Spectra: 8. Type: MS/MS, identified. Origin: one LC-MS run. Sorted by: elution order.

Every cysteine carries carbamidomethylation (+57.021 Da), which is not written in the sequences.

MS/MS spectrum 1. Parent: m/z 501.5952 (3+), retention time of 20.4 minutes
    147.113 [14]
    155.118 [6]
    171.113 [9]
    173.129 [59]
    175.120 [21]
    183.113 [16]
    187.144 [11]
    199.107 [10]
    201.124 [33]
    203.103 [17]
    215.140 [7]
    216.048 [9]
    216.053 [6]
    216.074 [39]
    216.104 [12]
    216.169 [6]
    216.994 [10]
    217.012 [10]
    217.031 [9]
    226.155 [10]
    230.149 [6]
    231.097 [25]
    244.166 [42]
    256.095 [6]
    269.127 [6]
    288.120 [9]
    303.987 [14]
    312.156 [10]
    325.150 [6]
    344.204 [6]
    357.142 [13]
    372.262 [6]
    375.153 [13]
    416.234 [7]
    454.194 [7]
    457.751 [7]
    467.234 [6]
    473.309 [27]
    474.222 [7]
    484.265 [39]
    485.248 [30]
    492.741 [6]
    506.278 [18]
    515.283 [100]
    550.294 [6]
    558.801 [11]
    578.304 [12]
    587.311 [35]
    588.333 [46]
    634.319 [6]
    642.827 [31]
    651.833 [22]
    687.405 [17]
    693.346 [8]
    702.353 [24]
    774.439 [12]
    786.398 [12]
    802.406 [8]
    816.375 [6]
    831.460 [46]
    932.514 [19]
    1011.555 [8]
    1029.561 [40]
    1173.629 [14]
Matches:
1. VTEGSPTGSVDTKPK	secure, 99%
Formula: C63H107N17O25
Peaks accounted for: y1 147.113 | int. PT-CO 171.113 | a2 173.129 | b2-H2O 183.113 | int. PT 199.107 | b2 201.124 | int. TE-CO 203.103 | y2-H2O 226.155 | int. TK 230.149 | int. TE 231.097 | y2 244.166 | int. TEG 288.120 | b3-H2O 312.156 | y6++ 344.204 | y3 372.262 | int. TEGS 375.153 | y8++ 416.234 | y9-H2O++ 457.751 | y4 473.309 | b5 474.222 | y10-H2O++ 506.278 | y10++ 515.283 | y11-NH3++ 550.294 | y11++ 558.801 | y12-H2O++ 578.304 | y12++ 587.311 | y5 588.333 | y13-H2O++ 642.827 | y13++ 651.833 | y6 687.405 | y14-H2O++ 693.346 | y14++ 702.353 | y7 774.439 | b9 816.375 | y8 831.460 | y9 932.514 | y10-H2O 1011.555 | y10 1029.561

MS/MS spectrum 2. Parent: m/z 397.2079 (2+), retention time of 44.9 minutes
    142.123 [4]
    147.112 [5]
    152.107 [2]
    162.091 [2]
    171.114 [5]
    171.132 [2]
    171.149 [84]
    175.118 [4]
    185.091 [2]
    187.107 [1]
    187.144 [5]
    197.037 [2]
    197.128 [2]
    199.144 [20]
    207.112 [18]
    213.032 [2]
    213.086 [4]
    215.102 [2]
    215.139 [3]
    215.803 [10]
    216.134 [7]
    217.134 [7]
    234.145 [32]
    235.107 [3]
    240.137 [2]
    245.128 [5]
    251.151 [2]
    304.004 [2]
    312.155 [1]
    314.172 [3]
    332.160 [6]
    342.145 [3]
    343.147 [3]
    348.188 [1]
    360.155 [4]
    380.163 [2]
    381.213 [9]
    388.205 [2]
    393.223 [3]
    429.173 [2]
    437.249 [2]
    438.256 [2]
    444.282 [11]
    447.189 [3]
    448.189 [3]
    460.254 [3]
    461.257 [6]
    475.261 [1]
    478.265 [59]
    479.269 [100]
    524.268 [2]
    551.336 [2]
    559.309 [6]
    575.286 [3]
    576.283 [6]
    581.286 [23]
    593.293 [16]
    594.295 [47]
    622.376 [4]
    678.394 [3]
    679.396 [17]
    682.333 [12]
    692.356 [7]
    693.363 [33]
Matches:
1. SFDPLSK	probable, 90%
Formula: C36H56N8O12
Peaks accounted for: y1 147.112 | a2 207.112 | y2-H2O 216.134 | y2 234.145 | b2 235.107 | parent-H2O++ 388.205 | b4-H2O 429.173 | y4 444.282 | b4 447.189 | y5 559.309
Probably co-isolated: VVDPFSK, 2+, precursor 396.22. Ions: b2 199.144 | b3 314.172 | y3 381.213 | y4 478.265 | y5 593.293 | y6 692.356

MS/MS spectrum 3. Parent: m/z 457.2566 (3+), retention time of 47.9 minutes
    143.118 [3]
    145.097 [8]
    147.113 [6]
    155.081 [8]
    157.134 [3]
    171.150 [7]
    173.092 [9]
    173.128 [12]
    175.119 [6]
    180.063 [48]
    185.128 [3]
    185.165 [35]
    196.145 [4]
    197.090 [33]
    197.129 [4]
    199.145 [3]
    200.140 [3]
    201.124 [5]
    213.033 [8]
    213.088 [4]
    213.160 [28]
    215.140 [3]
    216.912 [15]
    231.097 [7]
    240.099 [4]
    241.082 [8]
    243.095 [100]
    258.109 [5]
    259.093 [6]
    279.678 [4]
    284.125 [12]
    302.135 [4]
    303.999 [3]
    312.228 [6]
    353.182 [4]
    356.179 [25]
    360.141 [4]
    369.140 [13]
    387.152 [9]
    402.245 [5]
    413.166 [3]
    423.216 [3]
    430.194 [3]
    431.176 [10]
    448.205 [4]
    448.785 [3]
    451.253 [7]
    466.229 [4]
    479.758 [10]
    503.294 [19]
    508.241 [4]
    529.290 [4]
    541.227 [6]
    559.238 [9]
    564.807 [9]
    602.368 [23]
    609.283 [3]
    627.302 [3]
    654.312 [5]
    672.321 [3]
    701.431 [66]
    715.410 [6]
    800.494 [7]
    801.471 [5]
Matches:
1. QLAVIGDDINRR	probable, 90%
Formula: C57H100N20O19
Peaks accounted for: y1 175.119 | y4++ 279.678 | y7++ 423.216 | parent-H2O+++ 451.253 | y8++ 479.758 | y9++ 529.290 | y10++ 564.807

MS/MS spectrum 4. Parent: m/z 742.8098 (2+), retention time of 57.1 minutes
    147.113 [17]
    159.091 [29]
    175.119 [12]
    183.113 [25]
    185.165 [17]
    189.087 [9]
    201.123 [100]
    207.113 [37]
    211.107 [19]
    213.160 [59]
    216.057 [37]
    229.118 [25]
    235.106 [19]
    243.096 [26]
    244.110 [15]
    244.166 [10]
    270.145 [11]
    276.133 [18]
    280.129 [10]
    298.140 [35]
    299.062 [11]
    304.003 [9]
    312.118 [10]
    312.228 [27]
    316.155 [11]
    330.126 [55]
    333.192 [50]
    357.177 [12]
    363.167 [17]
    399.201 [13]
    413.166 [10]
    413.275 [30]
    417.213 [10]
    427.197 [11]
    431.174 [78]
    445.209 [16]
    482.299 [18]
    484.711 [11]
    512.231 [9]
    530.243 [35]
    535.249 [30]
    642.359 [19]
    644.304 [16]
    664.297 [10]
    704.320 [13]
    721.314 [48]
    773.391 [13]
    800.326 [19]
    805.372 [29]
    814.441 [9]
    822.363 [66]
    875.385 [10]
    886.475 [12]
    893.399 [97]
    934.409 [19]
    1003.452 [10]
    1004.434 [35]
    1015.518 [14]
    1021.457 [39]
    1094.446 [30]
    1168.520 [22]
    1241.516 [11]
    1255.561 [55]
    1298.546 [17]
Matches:
1. WGFCETEEEAAR	probable, 90%
Formula: C63H89N17O23S
Peaks accounted for: imm(W) 159.091 | y1 175.119 | b2 244.110 | y6 704.320 | y7 805.372 | y8 934.409 | y9 1094.446 | y10 1241.516 | y11 1298.546
Probably co-isolated: EVSFQATGESDWK, 2+, precursor 742.34. Ions: y1 147.113 | b2 229.118 | y2 333.192 | y4 535.249 | y5 664.297 | y6 721.314 | y7 822.363 | y8 893.399 | y9 1021.457 | y11 1255.561

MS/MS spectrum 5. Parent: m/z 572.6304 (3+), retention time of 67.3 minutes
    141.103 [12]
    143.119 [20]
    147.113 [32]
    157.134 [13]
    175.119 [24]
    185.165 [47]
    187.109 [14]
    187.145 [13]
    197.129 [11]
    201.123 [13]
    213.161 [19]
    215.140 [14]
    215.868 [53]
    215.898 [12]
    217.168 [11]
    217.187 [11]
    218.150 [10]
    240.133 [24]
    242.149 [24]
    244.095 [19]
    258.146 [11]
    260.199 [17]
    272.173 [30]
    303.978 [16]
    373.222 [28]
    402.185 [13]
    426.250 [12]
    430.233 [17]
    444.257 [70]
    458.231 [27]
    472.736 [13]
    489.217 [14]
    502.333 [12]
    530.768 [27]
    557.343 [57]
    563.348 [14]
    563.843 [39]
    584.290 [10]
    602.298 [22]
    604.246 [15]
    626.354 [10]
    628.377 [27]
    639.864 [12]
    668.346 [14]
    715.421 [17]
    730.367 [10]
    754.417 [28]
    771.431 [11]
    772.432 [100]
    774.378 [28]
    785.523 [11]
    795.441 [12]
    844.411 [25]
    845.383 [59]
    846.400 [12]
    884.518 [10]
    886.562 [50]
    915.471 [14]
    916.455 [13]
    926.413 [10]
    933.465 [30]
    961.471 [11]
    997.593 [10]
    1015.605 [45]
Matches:
1. IQCSLQDVGSALATPR	secure, 99%
Formula: C71H122N22O25S
Peaks accounted for: y1 175.119 | b2 242.149 | y2 272.173 | y3 373.222 | b3 402.185 | y4-H2O 426.250 | y4 444.257 | b4 489.217 | y5 557.343 | b5-H2O 584.290 | b5 602.298 | y6 628.377 | y7 715.421 | b6 730.367 | y8-H2O 754.417 | y8 772.432 | b7 845.383

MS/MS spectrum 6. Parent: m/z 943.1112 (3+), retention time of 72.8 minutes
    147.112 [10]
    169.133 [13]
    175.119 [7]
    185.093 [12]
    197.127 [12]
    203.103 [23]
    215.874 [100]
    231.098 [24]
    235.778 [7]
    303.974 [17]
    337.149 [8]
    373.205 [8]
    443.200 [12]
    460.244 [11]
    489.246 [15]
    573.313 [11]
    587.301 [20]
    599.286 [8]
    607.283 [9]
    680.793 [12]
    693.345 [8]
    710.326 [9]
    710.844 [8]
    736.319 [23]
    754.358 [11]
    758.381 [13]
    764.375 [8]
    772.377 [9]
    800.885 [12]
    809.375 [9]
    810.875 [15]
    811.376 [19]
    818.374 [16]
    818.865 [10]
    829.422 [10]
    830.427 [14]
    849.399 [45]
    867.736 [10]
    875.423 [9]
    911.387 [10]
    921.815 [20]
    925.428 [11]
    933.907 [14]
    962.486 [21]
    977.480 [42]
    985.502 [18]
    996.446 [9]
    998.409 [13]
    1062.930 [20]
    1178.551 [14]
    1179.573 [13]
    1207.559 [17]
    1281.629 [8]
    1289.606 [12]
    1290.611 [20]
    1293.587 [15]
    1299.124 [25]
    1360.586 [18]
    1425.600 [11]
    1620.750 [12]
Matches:
1. TEPGTATNHQGLPVMDSEILEM(ox)SPEK	probable, 90%
Formula: C118H191N31O45S2
Peaks accounted for: y1 147.112 | a2 203.103 | b2 231.098 | y3 373.205 | y4 460.244 | y5 607.283 | b14-H2O++ 693.345 | y6 736.319 | y14++ 810.875 | y14++ 13C 811.376 | y7 849.399 | y8 962.486 | y10 1178.551 | a12 1179.573 | b12 1207.559 | y24-NH3++ 1290.611 | y11 1293.587 | y24++ 1299.124 | y14 1620.750

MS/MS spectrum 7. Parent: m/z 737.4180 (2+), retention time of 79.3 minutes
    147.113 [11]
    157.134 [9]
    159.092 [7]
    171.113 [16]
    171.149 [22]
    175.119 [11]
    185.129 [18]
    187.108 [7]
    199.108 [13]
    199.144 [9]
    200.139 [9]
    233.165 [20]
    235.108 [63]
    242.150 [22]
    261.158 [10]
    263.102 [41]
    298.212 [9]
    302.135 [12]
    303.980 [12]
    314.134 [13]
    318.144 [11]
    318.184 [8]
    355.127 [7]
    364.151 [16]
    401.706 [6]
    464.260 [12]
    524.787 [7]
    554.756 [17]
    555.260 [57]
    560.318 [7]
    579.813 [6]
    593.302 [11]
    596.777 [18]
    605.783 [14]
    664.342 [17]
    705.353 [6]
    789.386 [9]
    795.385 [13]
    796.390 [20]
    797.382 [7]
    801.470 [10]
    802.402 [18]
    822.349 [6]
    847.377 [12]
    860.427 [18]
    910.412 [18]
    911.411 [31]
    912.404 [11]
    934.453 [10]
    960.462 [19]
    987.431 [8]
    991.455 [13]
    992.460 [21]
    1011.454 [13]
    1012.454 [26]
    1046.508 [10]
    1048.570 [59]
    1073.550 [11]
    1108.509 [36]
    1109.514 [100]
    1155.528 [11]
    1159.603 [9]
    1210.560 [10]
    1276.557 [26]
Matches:
1. ALIQPEVLNVYSK	probable, 90%
Formula: C68H112N16O20
Peaks accounted for: y1 147.113 | a2 157.134 | b2 185.129 | b3 298.212 | y9++ 524.787 | y10-H2O++ 579.813 | y9 1048.570 | y10-NH3 1159.603
Probably co-isolated: DFTPTDMAEFAAR, 2+, precursor 736.33. Ions: y1 175.119 | b2 263.102 | b3 364.151 | y4 464.260 | y5 593.302 | y6 664.342 | y7 795.385 | y8 910.412 | y9 1011.454 | y10 1108.509

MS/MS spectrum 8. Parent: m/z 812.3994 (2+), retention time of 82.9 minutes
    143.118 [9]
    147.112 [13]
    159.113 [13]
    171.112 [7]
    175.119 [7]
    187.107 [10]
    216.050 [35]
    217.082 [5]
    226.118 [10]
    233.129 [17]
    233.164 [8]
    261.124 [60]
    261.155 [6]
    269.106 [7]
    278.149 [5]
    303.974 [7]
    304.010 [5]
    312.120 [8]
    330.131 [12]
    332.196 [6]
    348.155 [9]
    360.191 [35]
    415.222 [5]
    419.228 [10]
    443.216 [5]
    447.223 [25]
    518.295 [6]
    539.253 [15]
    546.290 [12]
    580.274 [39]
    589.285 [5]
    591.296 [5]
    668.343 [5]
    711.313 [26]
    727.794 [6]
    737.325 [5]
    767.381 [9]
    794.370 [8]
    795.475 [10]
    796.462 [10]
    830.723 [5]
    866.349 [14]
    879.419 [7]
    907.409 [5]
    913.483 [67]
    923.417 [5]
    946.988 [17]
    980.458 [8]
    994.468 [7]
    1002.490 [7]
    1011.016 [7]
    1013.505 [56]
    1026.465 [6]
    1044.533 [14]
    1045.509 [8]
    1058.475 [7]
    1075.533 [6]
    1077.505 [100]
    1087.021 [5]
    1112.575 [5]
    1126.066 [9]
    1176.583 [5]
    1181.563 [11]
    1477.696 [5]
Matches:
1. (ac)-ASEIHMPGPECLIK	probable, 90%
Formula: C70H114N18O22S2
Peaks accounted for: y1 147.112 | b3-H2O 312.120 | b3 330.131 | a4 415.222 | b4 443.216 | b5 580.274 | y10++ 591.296 | b6 711.313 | y8 913.483 | y9 1044.533 | b13 1477.696

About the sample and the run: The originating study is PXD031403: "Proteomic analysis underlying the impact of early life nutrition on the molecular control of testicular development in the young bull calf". Sample origin: Bos taurus. Recorded for this sample: material: testes parenchyma. Enzyme used for proteolysis: trypsin. MS/MS on Q Exactive, fragmentation by HCD.